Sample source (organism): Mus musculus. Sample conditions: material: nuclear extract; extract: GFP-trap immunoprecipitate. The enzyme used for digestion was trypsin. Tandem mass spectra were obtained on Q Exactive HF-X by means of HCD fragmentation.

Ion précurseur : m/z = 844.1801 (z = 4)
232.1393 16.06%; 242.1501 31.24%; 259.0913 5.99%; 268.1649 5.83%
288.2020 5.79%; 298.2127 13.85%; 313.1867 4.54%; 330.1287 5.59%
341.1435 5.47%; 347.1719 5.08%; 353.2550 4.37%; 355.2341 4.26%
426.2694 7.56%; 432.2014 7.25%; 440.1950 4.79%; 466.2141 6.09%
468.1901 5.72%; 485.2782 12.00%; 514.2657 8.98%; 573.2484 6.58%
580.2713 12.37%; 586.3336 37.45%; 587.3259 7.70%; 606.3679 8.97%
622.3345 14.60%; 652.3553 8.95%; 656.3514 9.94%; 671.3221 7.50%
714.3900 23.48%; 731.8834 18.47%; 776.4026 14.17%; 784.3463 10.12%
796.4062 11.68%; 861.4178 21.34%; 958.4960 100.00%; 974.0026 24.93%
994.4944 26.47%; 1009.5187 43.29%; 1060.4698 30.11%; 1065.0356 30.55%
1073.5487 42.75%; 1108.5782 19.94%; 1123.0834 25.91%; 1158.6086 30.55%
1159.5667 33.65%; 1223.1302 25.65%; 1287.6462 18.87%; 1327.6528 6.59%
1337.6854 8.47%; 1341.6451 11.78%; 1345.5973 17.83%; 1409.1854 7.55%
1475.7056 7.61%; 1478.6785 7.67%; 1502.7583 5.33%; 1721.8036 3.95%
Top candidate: ALIQMGSVEEAVQALIELHNHDLGENHHLR 90%
PTMs: none | Chemical formula: C145H233N45O46S | Intensity explained: 52% | Protein: Polypyrimidine tract-binding protein 1 (Ptbp1, P17225) | Species: Mus musculus | Observed mass: 3372.691 Da | Peptide ends: one end was not made by the enzyme
Fragment assignments: 242.15: int(IQ); 259.09: int(EE); 288.20: y2; 298.21: b3; 313.19: int(QAL); 330.13: int(EEA); 355.23: int(LIQ); 426.27: b4; 671.32: y11 2+; 796.41: y13 2+; 958.50: y8-NH3; 974.00: y16 2+; 1009.52: y17 2+; 1065.04: b20-H2O 2+; 1073.55: y18 2+; 1123.08: y19 2+; 1158.61: y20 2+; 1223.13: y21 2+; 1287.65: y22 2+; 1341.65: y11; 1409.19: y25 2+; 1478.68: y12